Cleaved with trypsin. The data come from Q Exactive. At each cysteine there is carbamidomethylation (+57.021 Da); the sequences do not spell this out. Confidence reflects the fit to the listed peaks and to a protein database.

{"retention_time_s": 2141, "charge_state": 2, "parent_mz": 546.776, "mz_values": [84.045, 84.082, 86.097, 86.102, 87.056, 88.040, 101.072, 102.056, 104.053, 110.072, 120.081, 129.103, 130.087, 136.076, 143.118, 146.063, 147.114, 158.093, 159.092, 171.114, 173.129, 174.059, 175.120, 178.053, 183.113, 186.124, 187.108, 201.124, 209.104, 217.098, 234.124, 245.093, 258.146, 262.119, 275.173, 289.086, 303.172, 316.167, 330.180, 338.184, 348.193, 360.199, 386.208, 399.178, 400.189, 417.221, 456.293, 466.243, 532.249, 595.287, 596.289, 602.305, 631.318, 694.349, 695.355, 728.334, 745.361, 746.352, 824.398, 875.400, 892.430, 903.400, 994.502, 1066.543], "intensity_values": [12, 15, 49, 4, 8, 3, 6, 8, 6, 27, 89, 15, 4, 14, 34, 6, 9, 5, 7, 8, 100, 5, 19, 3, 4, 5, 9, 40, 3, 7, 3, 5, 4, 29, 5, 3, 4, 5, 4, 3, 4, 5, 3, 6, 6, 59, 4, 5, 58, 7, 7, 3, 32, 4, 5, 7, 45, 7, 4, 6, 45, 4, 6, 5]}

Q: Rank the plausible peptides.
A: {"SLFNVDGGQR": "99%"}

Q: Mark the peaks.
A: 173.129: a2, 120.081: imm(F), 417.221: y4, 532.249: y5, 86.097: imm(L/I), 745.361: y7, 892.430: y8, 201.124: b2, 631.318: y6, 262.119: internal FN, 175.120: y1, 84.045: imm(Q-NH3), 87.056: imm(N), 728.334: y7-NH3, 875.400: y8-NH3, 101.072: imm(Q), 360.199: y3, 158.093: y1-NH3, 348.193: b3, 330.180: b3-H2O, 183.113: b2-H2O, 88.040: imm(D), 234.124: internal FN-CO

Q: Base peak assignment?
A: m/z: 173.129 | Ion: a2 | Description: the first 2 residues (SL), charge 1+, minus CO